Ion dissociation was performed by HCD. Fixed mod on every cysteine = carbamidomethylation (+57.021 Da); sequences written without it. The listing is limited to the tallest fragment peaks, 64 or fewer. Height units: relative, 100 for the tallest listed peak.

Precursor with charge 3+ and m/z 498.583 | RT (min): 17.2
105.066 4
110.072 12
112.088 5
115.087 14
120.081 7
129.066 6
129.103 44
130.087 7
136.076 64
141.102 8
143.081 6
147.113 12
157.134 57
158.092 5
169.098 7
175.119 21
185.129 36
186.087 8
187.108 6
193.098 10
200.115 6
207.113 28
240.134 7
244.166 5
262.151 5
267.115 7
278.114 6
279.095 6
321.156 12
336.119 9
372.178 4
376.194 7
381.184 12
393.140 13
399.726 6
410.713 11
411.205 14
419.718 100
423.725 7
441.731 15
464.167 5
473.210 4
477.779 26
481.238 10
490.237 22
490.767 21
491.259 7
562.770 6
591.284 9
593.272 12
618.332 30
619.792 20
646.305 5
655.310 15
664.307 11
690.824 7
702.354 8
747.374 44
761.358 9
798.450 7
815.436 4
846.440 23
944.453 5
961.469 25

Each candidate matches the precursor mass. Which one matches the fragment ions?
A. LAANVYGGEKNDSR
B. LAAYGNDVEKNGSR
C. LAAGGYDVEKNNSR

Selected: C, LAAGGYDVEKNNSR.

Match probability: 99%
Labelled peaks: 112.088 immonium R-17 | 115.087 internal-AA-28 | 129.066 internal-AG | 136.076 immonium Y | 143.081 internal-AA | 157.134 a2 | 158.092 y1-17 | 175.119 y1 | 185.129 b2 | 186.087 internal-AGG | 262.151 y2 | 278.114 internal-GGY | 279.095 internal-YD | 336.119 internal-GYD | 376.194 y3 | 393.140 internal-GGYD | 423.725 y7^2 | 473.210 y4-17 | 481.238 y8^2 | 490.237 y4 | 562.770 y9^2 | 591.284 y10^2 | 618.332 y5 | 619.792 y11^2 | 646.305 y12-18^2 | 655.310 y12^2 | 690.824 y13^2 | 747.374 b8 | 846.440 y7 | 961.469 y8